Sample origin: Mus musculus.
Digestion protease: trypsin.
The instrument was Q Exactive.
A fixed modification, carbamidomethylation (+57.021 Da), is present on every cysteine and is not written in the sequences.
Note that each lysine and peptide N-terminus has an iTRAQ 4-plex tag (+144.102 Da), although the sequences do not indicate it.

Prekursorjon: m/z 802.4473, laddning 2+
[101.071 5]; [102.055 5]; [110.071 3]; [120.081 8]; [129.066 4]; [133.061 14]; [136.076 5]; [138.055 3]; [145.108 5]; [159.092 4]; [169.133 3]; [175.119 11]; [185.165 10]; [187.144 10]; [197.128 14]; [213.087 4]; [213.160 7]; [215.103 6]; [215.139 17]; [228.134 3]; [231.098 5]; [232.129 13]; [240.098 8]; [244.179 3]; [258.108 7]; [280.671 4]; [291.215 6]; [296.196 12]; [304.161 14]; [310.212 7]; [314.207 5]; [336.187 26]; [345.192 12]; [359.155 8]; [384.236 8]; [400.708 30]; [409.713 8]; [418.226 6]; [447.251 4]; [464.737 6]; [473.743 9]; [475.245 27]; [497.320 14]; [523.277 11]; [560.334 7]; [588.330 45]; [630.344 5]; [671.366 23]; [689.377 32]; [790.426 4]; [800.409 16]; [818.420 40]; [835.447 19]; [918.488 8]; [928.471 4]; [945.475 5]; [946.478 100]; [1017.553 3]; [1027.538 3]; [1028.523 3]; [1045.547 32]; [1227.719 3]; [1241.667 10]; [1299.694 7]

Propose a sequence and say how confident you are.
VACITEQVLTLVN, high

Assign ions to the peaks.
133.061 is y1, 232.129 is y2, 244.179 is b1, 475.245 is b3, 588.330 is b4, 689.377 is b5, 818.420 is b6, 946.478 is b7, 1045.547 is b8, 215.103 is y2-NH3, 671.366 is b5-H2O, 800.409 is b6-H2O, 928.471 is b7-H2O, 1027.538 is b8-H2O, 1028.523 is b8-NH3, 1241.667 is b10-H2O, 447.251 is a3, 560.334 is a4, 790.426 is a6, 918.488 is a7, 1017.553 is a8, 185.165 is internal-VL-CO, 187.144 is internal-IT-CO, 197.128 is internal-IT-H2O, 213.087 is internal-TE-H2O, 213.160 is internal-VL, 215.139 is internal-IT, 228.134 is internal-QV, 231.098 is internal-TE, 240.098 is internal-EQ-H2O, 258.108 is internal-EQ, 296.196 is internal-VLT-H2O, 314.207 is internal-VLT, 359.155 is internal-TEQ, 101.071 is immonium Q, 102.055 is immonium E, 145.108 is cleaved tag

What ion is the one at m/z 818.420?
What appears at m/z 818.420 is b6, namely the first 6 residues (VACITE), charge 1+.

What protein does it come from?
Dolichyl-diphosphooligosaccharide--protein glycosyltransferase subunit 1 (Rpn1, Q91YQ5), residues 476 to 488.